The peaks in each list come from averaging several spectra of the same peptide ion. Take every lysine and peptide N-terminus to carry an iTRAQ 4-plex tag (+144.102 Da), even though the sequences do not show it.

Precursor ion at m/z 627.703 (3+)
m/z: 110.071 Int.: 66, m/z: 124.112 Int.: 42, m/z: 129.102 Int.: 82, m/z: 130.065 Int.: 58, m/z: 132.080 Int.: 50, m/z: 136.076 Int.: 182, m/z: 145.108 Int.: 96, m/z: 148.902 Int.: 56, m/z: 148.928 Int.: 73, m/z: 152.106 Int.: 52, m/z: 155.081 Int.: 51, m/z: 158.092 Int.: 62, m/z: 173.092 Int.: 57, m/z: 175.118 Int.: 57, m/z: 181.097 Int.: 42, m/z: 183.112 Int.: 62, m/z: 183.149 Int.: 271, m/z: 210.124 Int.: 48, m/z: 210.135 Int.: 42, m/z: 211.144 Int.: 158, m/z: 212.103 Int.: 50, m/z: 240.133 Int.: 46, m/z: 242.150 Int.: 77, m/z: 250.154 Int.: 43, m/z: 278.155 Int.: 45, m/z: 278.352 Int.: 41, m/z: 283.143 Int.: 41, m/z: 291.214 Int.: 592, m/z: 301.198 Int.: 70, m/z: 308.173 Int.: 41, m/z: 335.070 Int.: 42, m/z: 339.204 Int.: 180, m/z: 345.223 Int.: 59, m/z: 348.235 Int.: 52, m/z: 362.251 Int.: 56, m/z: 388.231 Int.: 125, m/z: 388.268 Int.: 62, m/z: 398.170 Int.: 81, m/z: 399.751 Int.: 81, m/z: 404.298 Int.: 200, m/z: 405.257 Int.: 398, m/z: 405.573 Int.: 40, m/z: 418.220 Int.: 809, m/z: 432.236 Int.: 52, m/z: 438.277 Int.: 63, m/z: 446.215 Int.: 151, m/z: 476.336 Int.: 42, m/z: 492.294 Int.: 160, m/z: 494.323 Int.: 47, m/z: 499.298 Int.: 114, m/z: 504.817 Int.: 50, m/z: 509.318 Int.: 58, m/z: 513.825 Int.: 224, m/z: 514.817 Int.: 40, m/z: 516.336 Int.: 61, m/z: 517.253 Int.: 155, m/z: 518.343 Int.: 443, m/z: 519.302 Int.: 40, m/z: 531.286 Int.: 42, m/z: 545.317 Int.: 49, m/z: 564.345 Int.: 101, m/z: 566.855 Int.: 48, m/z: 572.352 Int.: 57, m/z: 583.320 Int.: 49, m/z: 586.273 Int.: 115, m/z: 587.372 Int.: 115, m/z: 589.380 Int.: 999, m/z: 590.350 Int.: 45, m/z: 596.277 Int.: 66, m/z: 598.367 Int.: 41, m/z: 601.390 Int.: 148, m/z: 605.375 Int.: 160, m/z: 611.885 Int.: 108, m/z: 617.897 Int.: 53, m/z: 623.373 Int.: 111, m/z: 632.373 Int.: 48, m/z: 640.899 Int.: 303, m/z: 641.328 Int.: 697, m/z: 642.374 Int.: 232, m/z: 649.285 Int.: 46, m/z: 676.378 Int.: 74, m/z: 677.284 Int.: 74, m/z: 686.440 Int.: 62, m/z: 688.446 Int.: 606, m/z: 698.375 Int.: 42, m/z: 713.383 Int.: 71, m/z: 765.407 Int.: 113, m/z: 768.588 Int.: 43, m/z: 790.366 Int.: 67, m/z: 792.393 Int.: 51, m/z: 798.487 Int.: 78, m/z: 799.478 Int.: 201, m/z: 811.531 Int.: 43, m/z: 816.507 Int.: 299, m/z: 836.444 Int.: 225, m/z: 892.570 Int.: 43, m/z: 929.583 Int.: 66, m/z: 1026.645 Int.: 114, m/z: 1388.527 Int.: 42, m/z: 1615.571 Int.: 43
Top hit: GSKLT[Phospho]PLQVALNK (confidence 75%); else GS[Phospho]KLTPLQVALNK (confidence 20%)
The doubt is over which residue is modified.
Taxon: Plasmodium falciparum
Explained peaks (top candidate): 291.214 [y1] | 405.257 [y2] | 518.343 [y3] | 589.380 [y4] | 688.446 [y5] | 816.507 [y6] | 929.583 [y7] | 1026.645 [y8] | 513.825 [y8²⁺] | 388.231 [y2-NH3] | 572.352 [y4-NH3] | 799.478 [y6-NH3] | 611.885 [y10-H3PO4²⁺] | 339.204 [internal-PLQ] | 438.277 [internal-PLQV] | 145.108 [intact tag]

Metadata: Source species: Plasmodium falciparum. Fragmentation technique: HCD.